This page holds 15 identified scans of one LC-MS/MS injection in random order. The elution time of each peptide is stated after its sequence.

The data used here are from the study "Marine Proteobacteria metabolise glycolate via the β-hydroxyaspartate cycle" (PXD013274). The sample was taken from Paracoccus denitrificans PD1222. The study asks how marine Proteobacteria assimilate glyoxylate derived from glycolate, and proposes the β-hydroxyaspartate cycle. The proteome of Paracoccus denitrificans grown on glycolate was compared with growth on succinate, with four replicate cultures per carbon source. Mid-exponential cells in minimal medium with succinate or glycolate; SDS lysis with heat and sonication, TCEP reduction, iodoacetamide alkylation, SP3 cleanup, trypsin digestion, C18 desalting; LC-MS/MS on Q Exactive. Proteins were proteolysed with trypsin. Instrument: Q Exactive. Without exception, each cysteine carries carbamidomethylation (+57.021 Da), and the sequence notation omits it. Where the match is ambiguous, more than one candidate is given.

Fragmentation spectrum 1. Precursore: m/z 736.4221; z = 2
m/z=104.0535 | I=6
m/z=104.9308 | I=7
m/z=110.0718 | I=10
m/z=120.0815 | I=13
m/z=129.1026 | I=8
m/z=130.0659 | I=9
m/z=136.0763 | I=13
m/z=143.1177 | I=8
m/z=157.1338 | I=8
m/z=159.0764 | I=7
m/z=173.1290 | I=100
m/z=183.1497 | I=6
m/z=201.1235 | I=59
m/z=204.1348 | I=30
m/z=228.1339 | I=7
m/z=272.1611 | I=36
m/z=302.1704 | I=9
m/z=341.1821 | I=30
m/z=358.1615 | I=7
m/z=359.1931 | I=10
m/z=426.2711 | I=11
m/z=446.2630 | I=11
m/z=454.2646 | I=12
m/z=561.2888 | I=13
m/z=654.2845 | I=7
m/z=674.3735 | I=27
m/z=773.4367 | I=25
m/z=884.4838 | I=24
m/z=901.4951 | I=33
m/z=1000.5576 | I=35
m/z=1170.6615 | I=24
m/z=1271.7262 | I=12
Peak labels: 129.1026 y1-H2O | 159.0764 int TG | 173.1290 a2 | 201.1235 b2 | 204.1348 y2 | 228.1339 int VQ | 272.1611 int LTG | 302.1704 b3 | 341.1821 b4-H2O | 358.1615 int IDE | 359.1931 b4 | 446.2630 y4 | 454.2646 b5-H2O | 561.2888 y5 | 674.3735 y6 | 773.4367 y7 | 884.4838 y8-NH3 | 901.4951 y8 | 1000.5576 y9 | 1170.6615 y11 | 1271.7262 y12
Sequence: SLTGLVQVIDELGK
Confidence: 99%
Elution time: 124.7 minutes

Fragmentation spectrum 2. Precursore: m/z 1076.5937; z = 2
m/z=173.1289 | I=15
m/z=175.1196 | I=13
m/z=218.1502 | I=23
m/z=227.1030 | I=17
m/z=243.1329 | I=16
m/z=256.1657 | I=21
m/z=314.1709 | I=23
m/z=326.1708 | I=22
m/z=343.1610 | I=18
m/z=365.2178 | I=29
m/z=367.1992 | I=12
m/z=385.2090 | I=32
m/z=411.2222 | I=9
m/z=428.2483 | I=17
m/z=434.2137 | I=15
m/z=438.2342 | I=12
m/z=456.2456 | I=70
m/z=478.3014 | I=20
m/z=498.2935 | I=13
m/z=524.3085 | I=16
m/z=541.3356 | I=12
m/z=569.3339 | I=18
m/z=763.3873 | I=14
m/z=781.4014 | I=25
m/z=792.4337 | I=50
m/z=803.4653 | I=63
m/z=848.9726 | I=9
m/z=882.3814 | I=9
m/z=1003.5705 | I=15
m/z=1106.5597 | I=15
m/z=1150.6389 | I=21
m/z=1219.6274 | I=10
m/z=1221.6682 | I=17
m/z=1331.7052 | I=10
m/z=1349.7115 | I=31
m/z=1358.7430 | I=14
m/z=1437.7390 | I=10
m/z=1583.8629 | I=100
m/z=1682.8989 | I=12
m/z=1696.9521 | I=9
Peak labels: 218.1502 y2 | 227.1030 int PE | 243.1329 int LE | 256.1657 b3 | 314.1709 int ALE | 326.1708 int VPE | 365.2178 y3 | 367.1992 b4-H2O | 385.2090 b4 | 411.2222 int EALP | 428.2483 a5 | 434.2137 int PAGHA | 438.2342 b5-H2O | 456.2456 b5 | 478.3014 y4 | 541.3356 a6 | 569.3339 b6 | 792.4337 y15++ | 803.4653 y7 | 848.9726 y16++ | 1003.5705 y9 | 1150.6389 y10 | 1221.6682 y11 | 1331.7052 b14-H2O | 1349.7115 b14 | 1358.7430 y12 | 1583.8629 y15 | 1696.9521 y16
Sequence: AALEALPAGHAFTVPEVLFAK
Confidence: 99%
Elution time: 109.7 minutes

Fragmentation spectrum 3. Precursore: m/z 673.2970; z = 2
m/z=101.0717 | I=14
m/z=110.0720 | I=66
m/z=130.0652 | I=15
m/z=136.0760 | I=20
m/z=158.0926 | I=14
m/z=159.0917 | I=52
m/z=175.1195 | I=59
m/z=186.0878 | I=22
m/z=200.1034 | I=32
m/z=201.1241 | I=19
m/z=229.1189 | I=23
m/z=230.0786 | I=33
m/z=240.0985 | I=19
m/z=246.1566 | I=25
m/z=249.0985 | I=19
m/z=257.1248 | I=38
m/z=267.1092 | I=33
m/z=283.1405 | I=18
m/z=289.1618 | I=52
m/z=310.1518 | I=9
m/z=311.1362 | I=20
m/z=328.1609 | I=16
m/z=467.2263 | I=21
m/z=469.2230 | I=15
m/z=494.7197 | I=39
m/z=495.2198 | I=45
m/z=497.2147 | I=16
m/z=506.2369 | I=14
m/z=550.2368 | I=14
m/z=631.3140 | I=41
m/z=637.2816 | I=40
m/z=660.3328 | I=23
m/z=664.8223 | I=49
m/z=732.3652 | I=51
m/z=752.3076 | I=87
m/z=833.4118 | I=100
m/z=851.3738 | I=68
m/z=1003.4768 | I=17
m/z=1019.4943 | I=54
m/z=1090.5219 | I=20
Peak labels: 110.0720 immonium H | 158.0926 y1-NH3 | 175.1195 y1 | 201.1241 a2 | 229.1189 b2 | 467.2263 a4 | 494.7197 y8++ | 495.2198 b4 | 506.2369 y4 | 550.2368 y9-H2O++ | 637.2816 y5 | 752.3076 y6 | 851.3738 y7
Sequence: LDEHVDMMAER
Confidence: 99%
Likely also present: QGAAWTTGAVDGGR/2 at m/z 673.83, with 186.0878 b2 | 257.1248 b3 | 289.1618 y3 | 328.1609 b4 | 631.3140 y7 | 732.3652 y8 | 833.4118 y9 | 1019.4943 y10 | 1090.5219 y11
Elution time: 34.9 minutes

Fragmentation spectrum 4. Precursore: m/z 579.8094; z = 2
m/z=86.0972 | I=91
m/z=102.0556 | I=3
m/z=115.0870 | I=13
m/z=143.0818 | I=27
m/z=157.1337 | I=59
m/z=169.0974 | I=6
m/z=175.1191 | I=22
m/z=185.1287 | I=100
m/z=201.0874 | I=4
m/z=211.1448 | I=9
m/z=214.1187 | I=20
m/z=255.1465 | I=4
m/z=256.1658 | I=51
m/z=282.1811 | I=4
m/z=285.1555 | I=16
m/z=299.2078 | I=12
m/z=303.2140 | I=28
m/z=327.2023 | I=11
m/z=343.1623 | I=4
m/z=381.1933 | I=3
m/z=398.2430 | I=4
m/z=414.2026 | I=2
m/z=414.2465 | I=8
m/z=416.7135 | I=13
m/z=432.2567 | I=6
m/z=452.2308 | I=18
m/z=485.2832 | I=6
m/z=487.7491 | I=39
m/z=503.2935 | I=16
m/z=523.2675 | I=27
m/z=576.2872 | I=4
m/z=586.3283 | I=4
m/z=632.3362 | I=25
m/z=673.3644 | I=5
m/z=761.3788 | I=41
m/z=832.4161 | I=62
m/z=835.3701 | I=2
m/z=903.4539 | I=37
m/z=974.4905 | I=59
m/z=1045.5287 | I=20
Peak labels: 86.0972 immonium L/I | 102.0556 immonium E | 115.0870 int AA-CO | 143.0818 int AA | 157.1337 a2 | 175.1191 y1 | 185.1287 b2 | 201.0874 int AE | 214.1187 int AAA | 256.1658 b3 | 285.1555 int AAAA | 299.2078 a4 | 303.2140 y2 | 327.2023 b4 | 343.1623 int AAAE | 381.1933 y6++ | 398.2430 b5 | 414.2465 y3-H2O | 416.7135 y7++ | 432.2567 y3 | 452.2308 y8++ | 485.2832 y4-H2O | 487.7491 y9++ | 503.2935 y4 | 523.2675 y10++ | 632.3362 y5 | 761.3788 y6 | 832.4161 y7 | 903.4539 y8 | 974.4905 y9 | 1045.5287 y10
Sequence: IAAAAEEAEKR
Confidence: 99%
Likely also present: RYAGQGSDTESTAAAPR/3 at m/z 579.94, with 576.2872 b5 | 586.3283 y6 | 673.3644 y7 | 835.3701 b8
Elution time: 12.0 minutes

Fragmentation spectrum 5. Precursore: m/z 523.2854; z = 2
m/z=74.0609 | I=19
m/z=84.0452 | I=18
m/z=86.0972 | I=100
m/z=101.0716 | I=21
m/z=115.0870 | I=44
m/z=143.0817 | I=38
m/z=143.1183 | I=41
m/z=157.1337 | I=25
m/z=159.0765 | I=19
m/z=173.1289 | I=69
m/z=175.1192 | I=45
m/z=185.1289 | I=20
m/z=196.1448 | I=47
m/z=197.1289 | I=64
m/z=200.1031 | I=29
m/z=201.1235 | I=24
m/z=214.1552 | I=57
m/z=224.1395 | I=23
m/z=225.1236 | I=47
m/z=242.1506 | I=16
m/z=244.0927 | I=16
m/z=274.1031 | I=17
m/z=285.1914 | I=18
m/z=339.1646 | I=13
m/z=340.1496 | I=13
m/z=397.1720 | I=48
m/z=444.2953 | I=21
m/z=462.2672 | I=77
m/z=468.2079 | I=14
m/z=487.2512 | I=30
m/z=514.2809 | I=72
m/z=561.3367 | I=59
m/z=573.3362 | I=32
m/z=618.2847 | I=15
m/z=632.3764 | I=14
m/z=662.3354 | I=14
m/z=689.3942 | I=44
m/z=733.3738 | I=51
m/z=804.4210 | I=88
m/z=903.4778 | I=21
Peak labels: 84.0452 immonium Q-NH3 | 86.0972 immonium L/I | 101.0716 a1 | 173.1289 int SI-CO | 175.1192 y1 | 201.1235 int SI | 214.1552 a2 | 224.1395 b2-H2O | 225.1236 b2-NH3 | 242.1506 b2 | 244.0927 int DGA | 339.1646 b3-H2O | 340.1496 b3-NH3 | 397.1720 b4-NH3 | 462.2672 y4 | 468.2079 b5-NH3 | 514.2809 precursor-H2O++ | 561.3367 y5 | 632.3764 y6 | 689.3942 y7 | 804.4210 y8
Sequence: QLDGAVSSIR
Confidence: 99%
Elution time: 33.0 minutes

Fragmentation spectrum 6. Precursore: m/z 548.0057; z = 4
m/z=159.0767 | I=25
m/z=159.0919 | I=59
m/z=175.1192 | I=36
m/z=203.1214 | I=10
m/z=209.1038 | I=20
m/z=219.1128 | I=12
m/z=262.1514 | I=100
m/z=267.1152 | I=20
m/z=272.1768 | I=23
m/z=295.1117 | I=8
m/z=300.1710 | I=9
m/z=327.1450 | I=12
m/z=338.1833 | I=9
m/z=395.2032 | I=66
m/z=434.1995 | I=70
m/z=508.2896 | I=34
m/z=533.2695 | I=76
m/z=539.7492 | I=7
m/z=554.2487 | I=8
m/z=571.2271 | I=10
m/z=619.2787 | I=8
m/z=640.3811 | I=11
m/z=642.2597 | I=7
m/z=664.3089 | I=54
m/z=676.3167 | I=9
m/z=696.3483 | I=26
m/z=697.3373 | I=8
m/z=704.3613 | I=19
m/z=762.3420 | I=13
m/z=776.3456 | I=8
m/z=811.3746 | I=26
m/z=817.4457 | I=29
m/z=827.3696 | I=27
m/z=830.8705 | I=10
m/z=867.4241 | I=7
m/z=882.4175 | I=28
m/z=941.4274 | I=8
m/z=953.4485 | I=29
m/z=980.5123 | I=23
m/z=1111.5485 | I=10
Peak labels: 159.0767 b2 | 159.0919 immonium W | 175.1192 y1 | 327.1450 b3-H2O | 338.1833 y2 | 395.2032 y3 | 508.2896 y4 | 554.2487 y16+++ | 676.3167 y13++ | 696.3483 y6 | 762.3420 y15++ | 811.3746 y7 | 830.8705 y16++ | 882.4175 y8 | 953.4485 y9
Sequence: GTWLAHGDFGGHAADGMLGYR
Confidence: 99%
Likely also present: IKEEFGIYMVGDSR/3 at m/z 548.61, with 262.1514 y2 | 434.1995 y4 | 533.2695 y5 | 664.3089 y6 | 704.3613 b6 | 817.4457 b7 | 827.3696 y7 | 980.5123 b8 | 1111.5485 b9
Elution time: 68.8 minutes

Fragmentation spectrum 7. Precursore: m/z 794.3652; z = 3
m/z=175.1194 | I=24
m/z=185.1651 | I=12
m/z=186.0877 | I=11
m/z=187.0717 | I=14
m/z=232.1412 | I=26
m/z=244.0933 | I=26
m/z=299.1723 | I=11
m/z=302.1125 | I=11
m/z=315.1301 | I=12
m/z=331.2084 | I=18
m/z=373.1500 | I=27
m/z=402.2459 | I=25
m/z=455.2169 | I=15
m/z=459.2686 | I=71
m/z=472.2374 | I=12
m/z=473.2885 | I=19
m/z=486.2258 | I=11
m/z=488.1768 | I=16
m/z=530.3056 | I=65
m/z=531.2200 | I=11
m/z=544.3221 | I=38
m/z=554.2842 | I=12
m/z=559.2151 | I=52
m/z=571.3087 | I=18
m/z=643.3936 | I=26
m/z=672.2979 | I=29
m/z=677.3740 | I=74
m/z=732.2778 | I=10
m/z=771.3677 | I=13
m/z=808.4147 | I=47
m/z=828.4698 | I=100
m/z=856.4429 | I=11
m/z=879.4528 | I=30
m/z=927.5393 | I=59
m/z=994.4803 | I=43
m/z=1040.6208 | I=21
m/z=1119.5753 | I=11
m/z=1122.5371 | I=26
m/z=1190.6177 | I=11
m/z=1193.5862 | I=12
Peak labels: 175.1194 y1 | 187.0717 b2 | 232.1412 y2 | 244.0933 int QD | 299.1723 int AGAV | 302.1125 int WD | 315.1301 int AQD | 331.2084 y3 | 373.1500 b3 | 402.2459 y4 | 459.2686 y5 | 488.1768 b4 | 530.3056 y6 | 531.2200 a5 | 559.2151 b5 | 672.2979 b6 | 677.3740 y7 | 771.3677 b7 | 808.4147 y8 | 879.4528 y9 | 994.4803 y10 | 1122.5371 y11
Sequence: DAWDAIVSSGDAAQDAMFAGAVGR
Confidence: 99%
Likely also present: QTEIVVEGIDQQLVGQVAANIR/3 at m/z 794.10, with 472.2374 b4 | 544.3221 y5 | 571.3087 b5 | 643.3936 y6 | 828.4698 y8 | 856.4429 b8 | 927.5393 y9 | 1040.6208 y10
Elution time: 113.1 minutes

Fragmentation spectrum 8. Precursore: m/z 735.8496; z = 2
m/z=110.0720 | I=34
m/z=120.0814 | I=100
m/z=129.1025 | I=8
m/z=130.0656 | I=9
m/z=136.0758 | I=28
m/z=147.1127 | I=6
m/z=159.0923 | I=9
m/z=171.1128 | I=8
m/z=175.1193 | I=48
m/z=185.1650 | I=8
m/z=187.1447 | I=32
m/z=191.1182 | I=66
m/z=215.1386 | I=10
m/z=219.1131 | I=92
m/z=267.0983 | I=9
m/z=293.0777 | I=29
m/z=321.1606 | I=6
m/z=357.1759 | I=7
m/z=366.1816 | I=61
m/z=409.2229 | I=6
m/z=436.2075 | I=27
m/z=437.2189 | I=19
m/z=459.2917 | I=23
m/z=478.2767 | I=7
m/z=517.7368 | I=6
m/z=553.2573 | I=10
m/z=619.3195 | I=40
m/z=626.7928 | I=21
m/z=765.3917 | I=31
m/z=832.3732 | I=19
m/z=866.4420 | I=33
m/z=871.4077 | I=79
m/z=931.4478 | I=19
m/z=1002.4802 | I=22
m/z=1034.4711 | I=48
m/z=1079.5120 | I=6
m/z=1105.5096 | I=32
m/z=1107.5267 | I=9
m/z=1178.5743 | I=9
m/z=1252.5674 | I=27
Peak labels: 110.0720 immonium H | 120.0814 immonium F | 136.0758 immonium Y | 175.1193 y1 | 191.1182 a2 | 219.1131 b2 | 366.1816 b3 | 409.2229 a4 | 436.2075 y7++ | 437.2189 b4 | 517.7368 y8++ | 553.2573 y9++ | 619.3195 y5 | 626.7928 y10++ | 871.4077 y7 | 1034.4711 y8 | 1105.5096 y9 | 1252.5674 y10
Sequence: AFFAYHDALMER
Confidence: 90%
Elution time: 65.8 minutes

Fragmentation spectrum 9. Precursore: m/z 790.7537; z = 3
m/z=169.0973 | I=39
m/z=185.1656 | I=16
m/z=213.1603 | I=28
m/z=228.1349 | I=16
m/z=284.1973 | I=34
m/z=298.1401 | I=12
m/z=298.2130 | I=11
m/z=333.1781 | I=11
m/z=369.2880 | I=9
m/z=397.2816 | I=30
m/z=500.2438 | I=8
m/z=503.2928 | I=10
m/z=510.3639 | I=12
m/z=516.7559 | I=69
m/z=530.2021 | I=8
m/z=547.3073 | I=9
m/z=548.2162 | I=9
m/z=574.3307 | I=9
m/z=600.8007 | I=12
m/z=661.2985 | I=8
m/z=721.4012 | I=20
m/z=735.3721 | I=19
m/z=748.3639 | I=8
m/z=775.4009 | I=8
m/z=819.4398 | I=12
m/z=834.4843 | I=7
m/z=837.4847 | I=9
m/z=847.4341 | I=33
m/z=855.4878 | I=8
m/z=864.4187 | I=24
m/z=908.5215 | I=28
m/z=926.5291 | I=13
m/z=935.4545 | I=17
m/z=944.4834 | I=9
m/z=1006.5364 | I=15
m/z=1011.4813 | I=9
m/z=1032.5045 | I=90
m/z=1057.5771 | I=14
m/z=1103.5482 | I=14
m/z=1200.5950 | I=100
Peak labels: 169.0973 int PA | 185.1656 a2 | 213.1603 b2 | 284.1973 b3 | 298.1401 int PAE | 298.2130 int LAL | 333.1781 y3 | 369.2880 a4 | 397.2816 b4 | 510.3639 b5 | 516.7559 y10++ | 547.3073 y5 | 600.8007 y12++ | 735.3721 y7 | 837.4847 b10-H2O | 855.4878 b10 | 864.4187 y8 | 908.5215 b11-H2O | 926.5291 b11 | 935.4545 y9 | 1032.5045 y10 | 1057.5771 b12 | 1103.5482 y11 | 1200.5950 y12
Sequence: VLALISGGGSAMLPAPAEGMTLADK
Confidence: 99%
Elution time: 108.9 minutes

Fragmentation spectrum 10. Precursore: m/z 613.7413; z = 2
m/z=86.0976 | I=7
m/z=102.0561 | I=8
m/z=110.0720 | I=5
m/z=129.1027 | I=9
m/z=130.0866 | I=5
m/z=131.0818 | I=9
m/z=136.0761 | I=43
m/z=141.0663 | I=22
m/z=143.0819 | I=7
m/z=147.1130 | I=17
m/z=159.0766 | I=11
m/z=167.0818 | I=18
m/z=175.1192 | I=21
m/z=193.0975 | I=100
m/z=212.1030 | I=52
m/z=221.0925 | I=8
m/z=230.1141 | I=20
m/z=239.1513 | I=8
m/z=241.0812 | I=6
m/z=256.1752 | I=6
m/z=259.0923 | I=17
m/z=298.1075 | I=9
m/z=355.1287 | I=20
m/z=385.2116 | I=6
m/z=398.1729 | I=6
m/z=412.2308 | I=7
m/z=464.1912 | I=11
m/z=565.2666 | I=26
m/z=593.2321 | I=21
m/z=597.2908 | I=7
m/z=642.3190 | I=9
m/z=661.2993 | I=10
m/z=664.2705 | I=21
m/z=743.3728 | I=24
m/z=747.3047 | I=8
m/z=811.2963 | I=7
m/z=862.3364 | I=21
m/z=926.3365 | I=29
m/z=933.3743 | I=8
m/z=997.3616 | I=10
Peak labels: 102.0561 immonium E | 131.0818 a2 | 141.0663 b2-H2O | 159.0766 b2 | 175.1192 y1 | 212.1030 b3-H2O | 230.1141 b3 | 398.1729 b5-H2O | 464.1912 y3 | 593.2321 y4 | 664.2705 y5 | 747.3047 y6-CH4SO | 811.2963 y6 | 862.3364 y7-CH4SO | 926.3365 y7 | 933.3743 y8-CH4SO | 997.3616 y8
Sequence: GTAADM(ox)AECER
Confidence: 99%
Elution time: 16.4 minutes

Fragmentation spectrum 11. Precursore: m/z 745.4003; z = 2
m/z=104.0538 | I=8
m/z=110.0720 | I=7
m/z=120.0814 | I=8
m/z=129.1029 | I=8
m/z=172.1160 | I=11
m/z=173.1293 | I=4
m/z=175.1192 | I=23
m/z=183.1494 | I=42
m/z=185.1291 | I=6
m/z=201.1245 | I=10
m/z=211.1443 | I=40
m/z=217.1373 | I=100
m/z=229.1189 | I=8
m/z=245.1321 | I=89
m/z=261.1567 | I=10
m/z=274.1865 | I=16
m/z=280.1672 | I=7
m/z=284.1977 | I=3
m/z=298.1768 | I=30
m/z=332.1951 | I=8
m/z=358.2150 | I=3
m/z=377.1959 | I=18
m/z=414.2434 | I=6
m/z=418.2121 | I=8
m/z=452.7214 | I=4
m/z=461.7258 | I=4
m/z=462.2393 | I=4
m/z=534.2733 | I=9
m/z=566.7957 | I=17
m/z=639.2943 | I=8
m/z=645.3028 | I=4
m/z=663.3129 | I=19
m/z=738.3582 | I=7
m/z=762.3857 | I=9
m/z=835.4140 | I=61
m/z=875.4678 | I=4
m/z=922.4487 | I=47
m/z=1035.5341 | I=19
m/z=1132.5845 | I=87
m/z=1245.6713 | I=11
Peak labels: 104.0538 immonium M | 120.0814 immonium F | 173.1293 int LS-CO | 175.1192 y1 | 183.1494 int LP-CO | 201.1245 int LS | 211.1443 int LP | 217.1373 a2 | 245.1321 b2 | 280.1672 int PLS-H2O | 298.1768 int PLS | 358.2150 b3 | 377.1959 y3 | 418.2121 y7++ | 452.7214 y8-H2O++ | 461.7258 y8++ | 566.7957 y10++ | 639.2943 y5 | 738.3582 y6 | 835.4140 y7 | 922.4487 y8 | 1035.5341 y9 | 1132.5845 y10 | 1245.6713 y11
Sequence: MILPLSPVFDAMR
Confidence: 99%
Elution time: 125.1 minutes

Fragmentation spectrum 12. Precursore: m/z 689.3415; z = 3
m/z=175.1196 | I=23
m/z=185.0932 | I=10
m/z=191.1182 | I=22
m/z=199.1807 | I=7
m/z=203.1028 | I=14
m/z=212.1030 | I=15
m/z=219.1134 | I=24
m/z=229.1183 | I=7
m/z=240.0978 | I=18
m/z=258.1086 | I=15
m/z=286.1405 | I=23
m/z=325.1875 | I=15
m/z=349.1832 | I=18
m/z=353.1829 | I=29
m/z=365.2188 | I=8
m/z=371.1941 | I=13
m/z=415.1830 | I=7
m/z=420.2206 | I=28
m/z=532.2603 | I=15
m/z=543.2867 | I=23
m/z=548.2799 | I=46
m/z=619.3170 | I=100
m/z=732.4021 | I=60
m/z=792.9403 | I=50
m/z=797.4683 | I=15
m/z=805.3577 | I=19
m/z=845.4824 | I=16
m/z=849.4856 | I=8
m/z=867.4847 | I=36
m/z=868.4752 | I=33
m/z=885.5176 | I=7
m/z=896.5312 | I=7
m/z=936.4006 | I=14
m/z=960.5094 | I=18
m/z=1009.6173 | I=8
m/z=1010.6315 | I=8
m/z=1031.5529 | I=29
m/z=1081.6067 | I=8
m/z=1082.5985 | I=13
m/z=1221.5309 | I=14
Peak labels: 175.1196 y1 | 185.0932 b2-H2O | 203.1028 b2 | 229.1183 int EV | 286.1405 b3-H2O | 349.1832 y3 | 415.1830 b4-H2O | 420.2206 y4 | 532.2603 b5 | 548.2799 y5 | 619.3170 y6 | 732.4021 y7 | 805.3577 b8 | 845.4824 y8 | 936.4006 b9 | 960.5094 y9 | 1031.5529 y10 | 1221.5309 b12
Sequence: TTTEVASDMVADILAQASSR
Confidence: 99%
Elution time: 120.0 minutes

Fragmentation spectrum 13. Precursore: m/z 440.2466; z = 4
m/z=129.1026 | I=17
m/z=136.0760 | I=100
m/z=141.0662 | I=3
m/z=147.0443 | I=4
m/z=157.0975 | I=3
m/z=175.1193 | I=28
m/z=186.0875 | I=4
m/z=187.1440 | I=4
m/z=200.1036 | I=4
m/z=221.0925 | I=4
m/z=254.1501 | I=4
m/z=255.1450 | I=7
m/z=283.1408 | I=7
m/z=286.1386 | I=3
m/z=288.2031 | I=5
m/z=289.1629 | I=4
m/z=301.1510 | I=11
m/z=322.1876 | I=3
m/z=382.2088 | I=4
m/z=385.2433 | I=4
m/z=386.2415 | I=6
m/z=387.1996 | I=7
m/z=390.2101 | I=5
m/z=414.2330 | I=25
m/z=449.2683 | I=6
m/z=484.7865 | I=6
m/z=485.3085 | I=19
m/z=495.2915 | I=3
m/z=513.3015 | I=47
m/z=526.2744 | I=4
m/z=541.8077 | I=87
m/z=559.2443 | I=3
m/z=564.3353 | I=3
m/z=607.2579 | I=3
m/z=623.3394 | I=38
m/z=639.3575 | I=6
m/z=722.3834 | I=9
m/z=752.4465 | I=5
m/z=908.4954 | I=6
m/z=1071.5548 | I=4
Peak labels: 136.0760 immonium Y | 175.1193 y1 | 186.0875 int GGA | 200.1036 int AQ | 221.0925 int YG | 283.1408 b3-H2O | 286.1386 int GDL | 301.1510 b3 | 386.2415 a4 | 387.1996 y3 | 414.2330 b4 | 449.2683 y7++ | 484.7865 y8++ | 485.3085 a5 | 495.2915 b5-H2O | 513.3015 b5 | 526.2744 y4-NH3 | 541.8077 y10++ | 623.3394 y11++ | 639.3575 y5-NH3 | 752.4465 y6-NH3
Sequence: KGDLVYGGAQIIRPDR
Confidence: 99%
Elution time: 45.2 minutes

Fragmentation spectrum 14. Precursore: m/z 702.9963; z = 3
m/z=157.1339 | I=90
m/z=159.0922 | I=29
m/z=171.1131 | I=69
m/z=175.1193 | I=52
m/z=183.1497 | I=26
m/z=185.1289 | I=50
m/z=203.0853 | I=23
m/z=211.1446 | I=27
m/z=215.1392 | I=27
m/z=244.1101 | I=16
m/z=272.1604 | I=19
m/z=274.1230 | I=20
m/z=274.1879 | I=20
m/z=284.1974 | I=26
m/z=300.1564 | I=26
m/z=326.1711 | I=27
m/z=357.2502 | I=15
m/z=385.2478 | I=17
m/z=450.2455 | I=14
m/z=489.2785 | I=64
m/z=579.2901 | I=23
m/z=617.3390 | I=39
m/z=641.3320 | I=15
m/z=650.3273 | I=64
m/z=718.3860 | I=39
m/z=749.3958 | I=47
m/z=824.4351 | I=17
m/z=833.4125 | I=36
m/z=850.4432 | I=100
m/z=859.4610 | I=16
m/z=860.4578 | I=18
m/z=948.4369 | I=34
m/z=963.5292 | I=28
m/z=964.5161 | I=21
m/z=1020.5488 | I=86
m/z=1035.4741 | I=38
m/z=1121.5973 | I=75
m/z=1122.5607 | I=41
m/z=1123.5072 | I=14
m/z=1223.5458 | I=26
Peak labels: 157.1339 a2 | 159.0922 immonium W | 175.1193 y1 | 183.1497 int PL-CO | 185.1289 b2 | 211.1446 int PL | 244.1101 int GW | 272.1604 a3 | 274.1879 y2 | 300.1564 b3 | 326.1711 int IDP | 489.2785 y4 | 617.3390 y5 | 641.3320 b6 | 718.3860 y6 | 833.4125 y7 | 948.4369 y8 | 1035.4741 y9 | 1223.5458 y11
Sequence: AIDPLMGWTSSDDTQSQVR
Confidence: 99%
Likely also present: VALTGLTVAEQFR/2 at m/z 702.90, with 171.1131 b2 | 284.1974 b3 | 385.2478 b4 | 450.2455 y3 | 579.2901 y4 | 650.3273 y5 | 749.3958 y6 | 850.4432 y7 | 963.5292 y8 | 1020.5488 y9 | 1121.5973 y10
Elution time: 85.0 minutes

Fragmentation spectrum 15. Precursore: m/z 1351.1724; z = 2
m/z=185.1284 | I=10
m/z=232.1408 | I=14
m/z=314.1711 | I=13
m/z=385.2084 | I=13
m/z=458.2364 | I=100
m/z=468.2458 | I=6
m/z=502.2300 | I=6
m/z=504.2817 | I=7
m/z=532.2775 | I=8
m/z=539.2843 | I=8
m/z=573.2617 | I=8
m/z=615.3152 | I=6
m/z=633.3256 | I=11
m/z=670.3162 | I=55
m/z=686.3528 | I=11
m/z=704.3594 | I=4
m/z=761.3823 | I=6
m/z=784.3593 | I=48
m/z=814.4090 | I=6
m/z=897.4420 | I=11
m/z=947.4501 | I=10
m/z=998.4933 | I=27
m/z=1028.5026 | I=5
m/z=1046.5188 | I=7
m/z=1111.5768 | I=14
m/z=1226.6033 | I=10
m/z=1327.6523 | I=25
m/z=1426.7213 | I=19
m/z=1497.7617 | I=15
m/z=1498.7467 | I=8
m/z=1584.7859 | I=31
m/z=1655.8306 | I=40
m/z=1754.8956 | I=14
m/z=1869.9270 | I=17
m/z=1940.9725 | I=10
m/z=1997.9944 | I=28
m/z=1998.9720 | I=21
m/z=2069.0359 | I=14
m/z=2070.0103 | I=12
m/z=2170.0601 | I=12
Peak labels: 185.1284 b2 | 232.1408 y2 | 314.1711 b3 | 385.2084 b4 | 458.2364 y4 | 504.2817 a5 | 532.2775 b5 | 573.2617 y5 | 615.3152 b6-H2O | 633.3256 b6 | 670.3162 y6 | 686.3528 b7-H2O | 704.3594 b7 | 761.3823 b8 | 784.3593 y7 | 814.4090 b9-H2O | 897.4420 y8 | 947.4501 b10 | 998.4933 y9 | 1028.5026 b11-H2O | 1046.5188 b11 | 1111.5768 y10 | 1226.6033 y11 | 1327.6523 y12 | 1426.7213 y13 | 1497.7617 y14 | 1584.7859 y15 | 1655.8306 y16 | 1754.8956 y17 | 1869.9270 y18 | 1940.9725 y19 | 1997.9944 y20 | 2069.0359 y21 | 2170.0601 y22
Sequence: ALEAFTAGADVASAVTDITLNPDPEGR
Confidence: 99%
Elution time: 123.2 minutes